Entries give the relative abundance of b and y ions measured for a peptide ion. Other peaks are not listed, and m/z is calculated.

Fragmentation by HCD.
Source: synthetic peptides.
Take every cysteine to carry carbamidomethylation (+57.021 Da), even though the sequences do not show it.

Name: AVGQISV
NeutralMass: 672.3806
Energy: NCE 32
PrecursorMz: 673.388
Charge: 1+
mz: [356.1928, 171.1128, 469.2769, 205.1183, 318.2024, 228.1343, 556.3090, 446.2609, 503.2824]
intensity: [100, 75, 32, 16, 14, 12, 7, 2, 2]
ann: ["b4", "b2", "b5", "y2", "y3", "b3", "b6", "y4", "y5"]

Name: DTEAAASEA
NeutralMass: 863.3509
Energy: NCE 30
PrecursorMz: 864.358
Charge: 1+
mz: [417.1616, 488.1987, 346.1245, 217.0819, 559.2358, 306.1296, 646.2679, 448.2038, 219.0975, 377.1667]
intensity: [100, 99, 57, 45, 44, 15, 12, 9, 8, 8]
ann: ["b4", "b5", "b3", "b2", "b6", "y3", "b7", "y5", "y2", "y4"]

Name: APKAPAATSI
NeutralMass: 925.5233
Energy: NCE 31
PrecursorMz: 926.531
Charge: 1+
mz: [559.3086, 368.2292, 607.3562, 630.3457, 536.3191, 708.4039, 297.1921, 758.4407, 169.0972, 855.4935, 795.4359, 465.2820, 219.1339, 320.1816, 391.2187]
intensity: [100, 62, 30, 27, 21, 20, 19, 17, 16, 12, 9, 7, 4, 4, 3]
ann: ["y6", "b4", "b7", "y7", "b6", "b8", "b3", "y8", "b2", "y9", "b9", "b5", "y2", "y3", "y4"]

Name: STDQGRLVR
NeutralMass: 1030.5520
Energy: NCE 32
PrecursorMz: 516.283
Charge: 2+
mz: [364.7299, 422.2434, 175.1190, 857.4476, 189.0870, 758.3792, 300.7007, 387.2714]
intensity: [100, 27, 11, 3, 2, 2, 1, 1]
ann: ["y6++", "y7++", "y1", "b8", "b2", "b7", "y5++", "y3"]

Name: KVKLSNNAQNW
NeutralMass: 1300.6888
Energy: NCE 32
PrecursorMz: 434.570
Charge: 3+
mz: [205.0972, 855.5047, 228.1707, 428.2560, 670.4246, 392.7374, 784.4676, 556.3817, 319.1401, 469.3497, 492.2853, 983.5632, 335.7159, 356.2656]
intensity: [100, 55, 45, 45, 38, 35, 33, 30, 23, 23, 18, 12, 10, 10]
ann: ["y1", "b8", "b2", "b8++", "b6", "b7++", "b7", "b5", "y2", "b4", "b9++", "b9", "b6++", "b3"]

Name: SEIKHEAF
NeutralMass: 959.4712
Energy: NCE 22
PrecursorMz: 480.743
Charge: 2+
mz: [398.2034, 744.4039, 217.0819, 372.7056, 166.0863, 795.3995, 631.3198, 724.3624, 362.6848, 237.1234, 503.2249, 437.2269, 595.3198, 330.1660, 366.1660]
intensity: [100, 32, 30, 23, 20, 19, 18, 16, 14, 13, 6, 5, 5, 4, 2]
ann: ["b7++", "y6", "b2", "y6++", "y1", "b7", "y5", "b6", "b6++", "y2", "y4", "y7++", "b5", "b3", "y3"]

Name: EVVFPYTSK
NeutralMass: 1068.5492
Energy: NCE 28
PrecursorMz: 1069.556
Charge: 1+
mz: [595.3086, 742.3770, 328.1867, 335.1925, 841.4454, 229.1183, 475.2551, 498.2558, 572.3079, 836.4189, 234.1448, 735.3712, 923.4509, 940.5139]
intensity: [100, 32, 16, 11, 11, 8, 5, 3, 3, 3, 2, 2, 1, 1]
ann: ["y5", "y6", "b3", "y3", "y7", "b2", "b4", "y4", "b5", "b7", "y2", "b6", "b8", "y8"]

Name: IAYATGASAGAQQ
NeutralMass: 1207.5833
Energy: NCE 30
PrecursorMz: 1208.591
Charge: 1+
mz: [275.1350, 561.2627, 348.1918, 648.3351, 474.2307, 403.1936, 863.4258, 790.3690, 735.3672, 577.2980, 689.3213, 147.0764, 419.2289, 934.4629, 346.1721, 185.1284, 632.2998]
intensity: [100, 75, 66, 63, 54, 49, 47, 45, 40, 36, 34, 33, 32, 23, 21, 18, 15]
ann: ["y2", "y6", "b3", "b7", "y5", "y4", "b10", "y9", "b8", "b6", "y8", "y1", "b4", "b11", "y3", "b2", "y7"]

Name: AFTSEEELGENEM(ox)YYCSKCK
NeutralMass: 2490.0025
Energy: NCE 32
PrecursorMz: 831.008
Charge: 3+
mz: [219.1128, 792.8100, 682.3011, 978.3947, 845.3644, 849.3521, 307.1435, 1136.9558, 1086.4319, 1008.4277, 522.2704, 320.1605, 1042.9159, 794.3203, 913.8734, 699.7780, 1584.6127, 435.2384, 1155.4631, 147.1128]
intensity: [100, 84, 53, 53, 51, 51, 46, 43, 41, 40, 32, 29, 29, 12, 12, 11, 10, 9, 9, 7]
ann: ["b2", "y12++", "y5", "y15++", "y6", "y13++", "y2", "y18++", "y17++", "y7", "y4", "b3", "y16++", "b7", "y14++", "y10++", "y12", "y3", "y8", "y1"]